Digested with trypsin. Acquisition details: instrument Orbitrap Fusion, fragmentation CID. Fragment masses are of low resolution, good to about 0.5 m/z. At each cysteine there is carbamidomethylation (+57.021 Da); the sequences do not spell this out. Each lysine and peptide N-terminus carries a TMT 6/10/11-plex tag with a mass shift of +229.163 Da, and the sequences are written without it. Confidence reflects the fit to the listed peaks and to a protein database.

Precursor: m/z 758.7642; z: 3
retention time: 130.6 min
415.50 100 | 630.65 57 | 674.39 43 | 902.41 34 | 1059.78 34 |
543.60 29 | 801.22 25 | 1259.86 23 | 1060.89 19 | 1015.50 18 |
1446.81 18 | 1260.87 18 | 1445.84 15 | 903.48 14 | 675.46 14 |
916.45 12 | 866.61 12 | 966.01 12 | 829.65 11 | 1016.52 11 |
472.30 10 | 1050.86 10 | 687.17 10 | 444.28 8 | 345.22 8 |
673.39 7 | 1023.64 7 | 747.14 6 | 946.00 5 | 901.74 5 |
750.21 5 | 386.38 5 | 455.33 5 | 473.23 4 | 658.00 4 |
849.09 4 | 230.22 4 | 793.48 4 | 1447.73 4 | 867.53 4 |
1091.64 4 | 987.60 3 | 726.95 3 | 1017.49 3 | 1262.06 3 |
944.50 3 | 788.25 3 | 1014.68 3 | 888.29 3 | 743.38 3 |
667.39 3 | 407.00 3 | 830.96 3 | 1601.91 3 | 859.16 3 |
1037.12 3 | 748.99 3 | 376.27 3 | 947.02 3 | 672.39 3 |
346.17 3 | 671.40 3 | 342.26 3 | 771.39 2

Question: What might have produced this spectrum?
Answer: DVVMPMLPAFDKPSIR
Match probability: 0.99
Alternatives: none found

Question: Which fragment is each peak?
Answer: b1 = 345.22, y5^2 = 415.50, b2 = 444.28, y4-NH3 = 455.33, y4 = 472.30, y4+i = 473.23, b3 = 543.60, y9^2 = 630.65, b4 = 674.39, b4+i = 675.46, y10^2 = 687.17, b5 = 771.39, y12^2 = 801.22, y5 = 829.65, y13^2 = 866.61, b6 or b12^2 = 902.41, y14^2 = 916.45, y6 = 944.50, y15^2 = 966.01, a7 = 987.60, b7 = 1015.50, b7+i = 1016.52, b15^2 = 1050.86, y7 = 1091.64, y9 = 1259.86, y9+i = 1260.87, b11 = 1445.84

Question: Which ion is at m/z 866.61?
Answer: For m/z 866.61, the assignment is y13^2: the last 13 residues (MPMLPAFDKPSIR), charge 2+.

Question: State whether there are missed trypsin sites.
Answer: No missed sites.

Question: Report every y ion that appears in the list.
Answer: y4, y5, y6, y7, y9, y10, y12, y13, y14 and y15.